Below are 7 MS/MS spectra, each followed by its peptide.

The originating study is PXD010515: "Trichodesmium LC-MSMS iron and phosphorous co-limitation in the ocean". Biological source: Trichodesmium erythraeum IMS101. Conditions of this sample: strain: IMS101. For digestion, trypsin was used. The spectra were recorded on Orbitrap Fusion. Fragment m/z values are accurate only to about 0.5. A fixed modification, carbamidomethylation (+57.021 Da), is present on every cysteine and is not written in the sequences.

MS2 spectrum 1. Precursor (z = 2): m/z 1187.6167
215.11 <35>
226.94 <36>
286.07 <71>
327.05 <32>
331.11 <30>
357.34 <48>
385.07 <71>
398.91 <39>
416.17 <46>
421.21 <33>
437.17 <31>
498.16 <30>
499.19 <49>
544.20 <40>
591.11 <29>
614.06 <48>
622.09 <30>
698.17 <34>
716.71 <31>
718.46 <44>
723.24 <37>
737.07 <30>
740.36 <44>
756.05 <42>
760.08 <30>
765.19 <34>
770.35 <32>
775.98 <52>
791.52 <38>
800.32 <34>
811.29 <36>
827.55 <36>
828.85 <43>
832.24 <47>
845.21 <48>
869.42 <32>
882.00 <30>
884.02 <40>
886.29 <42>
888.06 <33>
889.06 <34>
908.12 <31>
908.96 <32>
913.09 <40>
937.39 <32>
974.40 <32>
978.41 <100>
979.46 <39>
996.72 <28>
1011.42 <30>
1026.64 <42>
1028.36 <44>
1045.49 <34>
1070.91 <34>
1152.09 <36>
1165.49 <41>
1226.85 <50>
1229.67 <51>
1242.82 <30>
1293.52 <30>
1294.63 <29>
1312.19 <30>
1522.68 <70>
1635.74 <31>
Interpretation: IGDVIIEIDNQSVFSAEQLQR, probability 0.90
Theoretical neutral mass: 2373.2176 Da | Error: +0.5 ppm | Taxon: Trichodesmium erythraeum
Explained peaks: 286.07 b3, 385.07 b4, 416.17 y3, 498.16 b5, 544.20 y4, 740.36 b7, 978.41 y8, 979.46 y8 13C

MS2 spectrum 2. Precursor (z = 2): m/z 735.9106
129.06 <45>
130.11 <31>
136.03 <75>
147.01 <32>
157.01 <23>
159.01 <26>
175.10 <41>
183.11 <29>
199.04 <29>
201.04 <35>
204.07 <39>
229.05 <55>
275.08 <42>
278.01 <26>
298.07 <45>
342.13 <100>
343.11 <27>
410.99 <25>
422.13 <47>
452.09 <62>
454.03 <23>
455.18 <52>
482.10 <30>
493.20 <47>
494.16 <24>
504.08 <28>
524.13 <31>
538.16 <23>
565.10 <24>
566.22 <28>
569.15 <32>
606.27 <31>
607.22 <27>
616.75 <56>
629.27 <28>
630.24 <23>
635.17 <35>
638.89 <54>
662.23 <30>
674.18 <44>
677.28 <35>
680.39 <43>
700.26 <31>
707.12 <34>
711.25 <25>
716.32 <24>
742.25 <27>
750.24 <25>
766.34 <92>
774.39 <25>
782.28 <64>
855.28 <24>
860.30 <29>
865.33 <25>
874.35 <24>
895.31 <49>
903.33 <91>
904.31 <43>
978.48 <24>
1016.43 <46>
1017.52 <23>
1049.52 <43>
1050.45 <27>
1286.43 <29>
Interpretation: LDILIHCLAFAGK, probability 0.99
Theoretical neutral mass: 1469.8065 Da | Error: +0.1 ppm | Taxon: Trichodesmium erythraeum
Explained peaks: 129.06 y1-18, 147.01 y1, 201.04 a2, 204.07 y2, 229.05 b2, 275.08 y3, 342.13 b3, 422.13 y4, 452.09 y8^2, 455.18 b4, 493.20 y5, 606.27 y6, 766.34 y7, 865.33 b7, 903.33 y8, 904.31 y8 13C, 978.48 b8, 1016.43 y9, 1017.52 y9 13C, 1049.52 b9, 1050.45 b9 13C

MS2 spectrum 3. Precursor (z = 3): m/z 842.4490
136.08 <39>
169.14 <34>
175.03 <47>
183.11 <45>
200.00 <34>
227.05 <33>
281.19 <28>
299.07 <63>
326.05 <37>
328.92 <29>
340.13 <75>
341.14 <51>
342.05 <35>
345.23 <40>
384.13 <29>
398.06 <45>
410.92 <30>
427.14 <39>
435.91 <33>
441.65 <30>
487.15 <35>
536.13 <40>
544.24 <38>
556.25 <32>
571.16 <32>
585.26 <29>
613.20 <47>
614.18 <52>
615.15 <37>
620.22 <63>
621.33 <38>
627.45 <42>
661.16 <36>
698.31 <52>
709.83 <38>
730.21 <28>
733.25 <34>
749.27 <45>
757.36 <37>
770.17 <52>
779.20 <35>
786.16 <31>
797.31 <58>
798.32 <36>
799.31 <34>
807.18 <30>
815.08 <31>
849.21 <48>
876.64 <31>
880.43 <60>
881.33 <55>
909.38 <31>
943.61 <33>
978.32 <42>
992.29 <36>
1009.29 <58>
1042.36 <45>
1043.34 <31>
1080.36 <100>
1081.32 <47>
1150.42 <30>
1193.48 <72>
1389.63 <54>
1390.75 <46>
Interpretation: LLVDVEQPLEPVLAEMEFQGIR, probability 0.99
Theoretical neutral mass: 2524.3247 Da | Error: +0.2 ppm | Taxon: Trichodesmium erythraeum
Explained peaks: 175.03 y1, 227.05 b2, 326.05 b3, 345.23 y3, 620.22 y5, 749.27 y6, 797.31 b7, 798.32 b7 13C, 807.18 y14-18^2, 880.43 y7, 1009.29 y8, 1080.36 y9, 1081.32 y9 13C, 1150.42 y20^2, 1193.48 y10, 1389.63 y12, 1390.75 y12 13C

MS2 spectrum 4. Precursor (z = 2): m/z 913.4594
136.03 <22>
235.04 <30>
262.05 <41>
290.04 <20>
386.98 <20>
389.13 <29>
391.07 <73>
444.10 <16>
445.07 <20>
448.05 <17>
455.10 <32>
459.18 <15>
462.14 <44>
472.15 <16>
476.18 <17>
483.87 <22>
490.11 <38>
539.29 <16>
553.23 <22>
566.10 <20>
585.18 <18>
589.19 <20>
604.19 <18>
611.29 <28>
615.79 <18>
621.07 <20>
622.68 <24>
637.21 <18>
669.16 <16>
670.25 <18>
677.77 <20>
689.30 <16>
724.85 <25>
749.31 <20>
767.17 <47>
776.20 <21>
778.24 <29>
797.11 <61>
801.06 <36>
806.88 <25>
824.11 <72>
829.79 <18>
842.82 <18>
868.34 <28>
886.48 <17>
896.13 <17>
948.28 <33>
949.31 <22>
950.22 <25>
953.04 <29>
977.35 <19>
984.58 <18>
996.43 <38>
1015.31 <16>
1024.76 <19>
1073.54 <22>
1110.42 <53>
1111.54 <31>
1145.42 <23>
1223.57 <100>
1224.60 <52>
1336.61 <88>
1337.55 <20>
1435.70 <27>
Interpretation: TCEVILNQTQYTLSR, probability 0.99
Theoretical neutral mass: 1824.9040 Da | Error: +0.1 ppm | Taxon: Trichodesmium erythraeum
Explained peaks: 136.03 imm. Y, 262.05 y2 or b2, 391.07 b3, 459.18 y4-17, 462.14 a4, 472.15 b4-18, 476.18 y4, 490.11 b4, 585.18 b5-18, 749.31 y6-18, 767.17 y6, 868.34 y7, 996.43 y8, 1110.42 y9, 1111.54 y9 13C, 1223.57 y10, 1224.60 y10 13C, 1336.61 y11, 1337.55 y11 13C, 1435.70 y12

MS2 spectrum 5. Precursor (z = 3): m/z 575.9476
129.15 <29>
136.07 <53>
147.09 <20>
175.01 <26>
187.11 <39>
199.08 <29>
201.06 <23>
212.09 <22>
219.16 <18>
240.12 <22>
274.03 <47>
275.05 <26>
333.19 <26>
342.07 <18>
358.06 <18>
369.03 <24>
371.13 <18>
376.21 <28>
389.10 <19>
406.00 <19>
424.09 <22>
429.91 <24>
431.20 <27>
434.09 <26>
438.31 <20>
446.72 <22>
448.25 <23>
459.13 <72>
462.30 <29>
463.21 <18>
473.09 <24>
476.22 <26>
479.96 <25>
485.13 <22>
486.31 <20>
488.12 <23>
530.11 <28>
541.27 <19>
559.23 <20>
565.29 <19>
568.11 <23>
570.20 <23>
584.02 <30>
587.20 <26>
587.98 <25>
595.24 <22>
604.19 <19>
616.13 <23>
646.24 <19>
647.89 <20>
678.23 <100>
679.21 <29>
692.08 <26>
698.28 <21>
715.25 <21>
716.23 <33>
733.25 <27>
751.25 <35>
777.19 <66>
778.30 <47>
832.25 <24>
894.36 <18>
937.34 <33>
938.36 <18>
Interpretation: EQVSSYGVVVTDETGR, probability 0.90
Theoretical neutral mass: 1724.8217 Da | Error: -0.4 ppm | Taxon: Trichodesmium erythraeum
Explained peaks: 136.07 imm. Y, 175.01 y1, 240.12 b2-18, 333.19 y3, 462.30 y4, 488.12 y9^2, 559.23 y5-18, 570.20 precursor-18^3, 678.23 y6, 679.21 y6 13C, 733.25 b7-18, 751.25 b7, 777.19 y7

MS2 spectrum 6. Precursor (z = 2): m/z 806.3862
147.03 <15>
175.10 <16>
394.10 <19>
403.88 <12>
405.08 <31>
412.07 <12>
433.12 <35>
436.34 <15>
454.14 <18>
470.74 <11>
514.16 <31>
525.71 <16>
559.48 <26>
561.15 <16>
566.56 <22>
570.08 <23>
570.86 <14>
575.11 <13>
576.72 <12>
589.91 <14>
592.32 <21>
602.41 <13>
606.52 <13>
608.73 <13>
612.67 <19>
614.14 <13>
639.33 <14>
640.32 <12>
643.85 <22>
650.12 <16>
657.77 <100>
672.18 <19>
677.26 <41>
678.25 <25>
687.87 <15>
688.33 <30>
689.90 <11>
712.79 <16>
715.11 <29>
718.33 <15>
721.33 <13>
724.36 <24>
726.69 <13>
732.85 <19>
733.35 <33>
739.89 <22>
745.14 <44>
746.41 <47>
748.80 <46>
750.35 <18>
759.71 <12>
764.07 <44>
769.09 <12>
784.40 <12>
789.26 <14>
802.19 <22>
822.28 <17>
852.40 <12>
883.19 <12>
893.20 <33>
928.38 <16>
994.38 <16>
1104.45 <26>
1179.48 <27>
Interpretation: [Gln->pyro-Glu]-QSPHPTTQEDFTLK, probability 0.90
Theoretical neutral mass: 1610.7577 Da | Error: +0.1 ppm | Taxon: Trichodesmium erythraeum
Explained peaks: 147.03 y1, 405.08 a4, 433.12 b4, 614.14 b6-17, 733.35 b13^2, 1104.45 b10, 1179.48 y10

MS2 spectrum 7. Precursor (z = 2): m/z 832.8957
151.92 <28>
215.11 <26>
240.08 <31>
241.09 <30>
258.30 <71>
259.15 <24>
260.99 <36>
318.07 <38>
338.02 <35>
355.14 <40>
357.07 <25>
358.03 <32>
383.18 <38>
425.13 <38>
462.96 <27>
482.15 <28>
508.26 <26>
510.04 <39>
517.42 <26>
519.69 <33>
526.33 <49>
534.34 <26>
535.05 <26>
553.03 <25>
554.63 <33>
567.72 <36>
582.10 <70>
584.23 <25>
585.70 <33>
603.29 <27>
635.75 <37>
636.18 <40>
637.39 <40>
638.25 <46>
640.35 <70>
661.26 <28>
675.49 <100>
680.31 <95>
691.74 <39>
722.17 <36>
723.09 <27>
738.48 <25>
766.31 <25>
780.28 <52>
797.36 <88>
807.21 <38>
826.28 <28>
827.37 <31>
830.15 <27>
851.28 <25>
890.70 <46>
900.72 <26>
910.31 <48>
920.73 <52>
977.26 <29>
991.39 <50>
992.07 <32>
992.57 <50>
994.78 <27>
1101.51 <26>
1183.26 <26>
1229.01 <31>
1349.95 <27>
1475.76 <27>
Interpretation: [Acetyl]-M[Oxidation]QEVQPEKPYTEK, probability 0.90
Theoretical neutral mass: 1663.7763 Da | Error: +0.3 ppm | Taxon: Trichodesmium erythraeum
Explained peaks: 318.07 b2, 383.18 y6^2, 637.39 y5, 738.48 y12^2, 991.39 y8, 1101.51 y9-18, 1475.76 y12